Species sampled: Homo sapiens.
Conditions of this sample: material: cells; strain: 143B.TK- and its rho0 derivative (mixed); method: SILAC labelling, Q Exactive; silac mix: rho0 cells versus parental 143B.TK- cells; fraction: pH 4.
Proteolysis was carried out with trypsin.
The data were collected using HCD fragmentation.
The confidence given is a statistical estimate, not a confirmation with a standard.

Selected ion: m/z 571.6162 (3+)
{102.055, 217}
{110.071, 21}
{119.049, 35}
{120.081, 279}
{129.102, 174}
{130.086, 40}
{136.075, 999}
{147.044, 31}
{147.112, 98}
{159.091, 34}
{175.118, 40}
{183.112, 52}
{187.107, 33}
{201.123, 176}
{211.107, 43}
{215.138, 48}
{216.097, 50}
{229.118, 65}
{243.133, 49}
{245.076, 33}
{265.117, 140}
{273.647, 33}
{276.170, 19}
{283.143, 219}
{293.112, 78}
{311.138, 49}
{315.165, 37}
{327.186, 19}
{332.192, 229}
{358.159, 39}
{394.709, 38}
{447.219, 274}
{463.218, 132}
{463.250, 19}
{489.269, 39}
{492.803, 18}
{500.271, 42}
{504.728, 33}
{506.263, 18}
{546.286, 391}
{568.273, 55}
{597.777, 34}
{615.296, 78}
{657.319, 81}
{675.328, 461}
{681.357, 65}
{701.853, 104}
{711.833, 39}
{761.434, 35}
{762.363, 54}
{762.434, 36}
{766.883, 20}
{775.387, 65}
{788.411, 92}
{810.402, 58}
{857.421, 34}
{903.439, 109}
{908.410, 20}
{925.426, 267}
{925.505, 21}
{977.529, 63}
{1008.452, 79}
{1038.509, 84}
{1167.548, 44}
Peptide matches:
#1 YFKELEDLEVDGQK (prob. 99%)
Elemental formula: C77H117N17O27 | Monoisotopic mass: 1711.8305 Da | Precursor error: -2.2 ppm | Share of listed intensity explained: 81% | Backbone bonds with an ion: 11 of 13 | Taxon: Homo sapiens | Order not fixed by the main ion series: K3-E4, G12-Q13
Peaks accounted for: 102.055 [imm. E]; 120.081 [imm. F]; 129.102 [y1-H2O]; 130.086 [y1-NH3]; 136.075 [imm. Y]; 147.112 [y1]; 201.123 [DL-CO internal]; 215.138 [EL-CO internal]; 229.118 [DL internal]; 243.133 [EL internal]; 245.076 [ED internal]; 273.647 [y5^2]; 276.170 [FK internal]; 283.143 [a2]; 311.138 [b2]; 315.165 [y3-NH3]; 332.192 [y3]; 358.159 [LED internal]; 394.709 [y7^2]; 447.219 [y4]; 463.218 [b7^2]; 500.271 [KELE internal]; 546.286 [y5]; 568.273 [b4]; 657.319 [y6-H2O]; 675.328 [y6]; 681.357 [b5]; 701.853 [y12^2]; 775.387 [y13^2]; 788.411 [y7]; 810.402 [b6]; 903.439 [y8]; 925.426 [b7]; 1038.509 [b8]; 1167.548 [b9]